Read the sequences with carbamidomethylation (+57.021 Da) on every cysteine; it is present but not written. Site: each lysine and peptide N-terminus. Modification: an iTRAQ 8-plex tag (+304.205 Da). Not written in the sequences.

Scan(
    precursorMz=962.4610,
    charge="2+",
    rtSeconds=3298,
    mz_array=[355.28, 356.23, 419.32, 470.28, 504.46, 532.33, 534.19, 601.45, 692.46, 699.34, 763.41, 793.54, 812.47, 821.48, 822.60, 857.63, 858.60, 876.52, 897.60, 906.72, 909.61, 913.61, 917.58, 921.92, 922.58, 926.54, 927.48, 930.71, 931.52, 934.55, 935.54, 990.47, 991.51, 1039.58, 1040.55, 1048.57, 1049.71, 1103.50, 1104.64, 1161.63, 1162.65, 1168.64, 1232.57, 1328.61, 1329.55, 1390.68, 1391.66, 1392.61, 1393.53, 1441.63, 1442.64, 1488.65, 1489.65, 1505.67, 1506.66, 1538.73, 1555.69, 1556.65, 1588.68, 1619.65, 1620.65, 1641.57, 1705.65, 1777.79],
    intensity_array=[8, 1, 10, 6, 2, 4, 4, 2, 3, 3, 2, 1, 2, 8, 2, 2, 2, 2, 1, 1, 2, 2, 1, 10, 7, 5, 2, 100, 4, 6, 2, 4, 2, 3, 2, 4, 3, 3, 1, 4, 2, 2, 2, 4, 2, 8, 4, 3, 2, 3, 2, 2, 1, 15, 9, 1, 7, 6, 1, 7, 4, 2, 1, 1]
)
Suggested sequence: NLCEININDDM[Oxidation]PR (95%)
Modifications: oxidation on M11 | Theoretical neutral mass: 1922.9133 Da | Mass error: -3.0 ppm | Share of listed intensity explained: 33% | Cleavages seen: 8 of 12 | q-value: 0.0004 | Measured neutral mass: 1922.907 Da | Residues the ladder does not order: N8-D9, D10-R13
Ions assigned: 419.32 is b1 or y3, 504.46 is a2, 532.33 is b2, 534.19 is y4, 692.46 is b3, 763.41 is y6, 821.48 is b4, 822.60 is b4 M+1, 876.52 is y7, 934.55 is b5, 935.54 is b5 M+1, 990.47 is y8, 991.51 is y8 M+1, 1048.57 is b6, 1049.71 is b6 M+1, 1103.50 is y9, 1104.64 is y9 M+1, 1161.63 is b7, 1162.65 is b7 M+1, 1232.57 is y10, 1390.68 is b9, 1391.66 is b9 M+1, 1505.67 is y12, 1506.66 is y12 M+1

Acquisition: Taxonomy: Rattus rattus. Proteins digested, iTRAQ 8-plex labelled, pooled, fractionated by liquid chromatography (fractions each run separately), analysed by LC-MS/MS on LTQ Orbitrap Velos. Sample conditions: material: INS-1E insulinoma cells; strain: INS-1E. Peptides were produced with trypsin as the protease. Run on LTQ Orbitrap Velos, fragmented with CID. Fragment masses are of low resolution, good to about 0.5 m/z.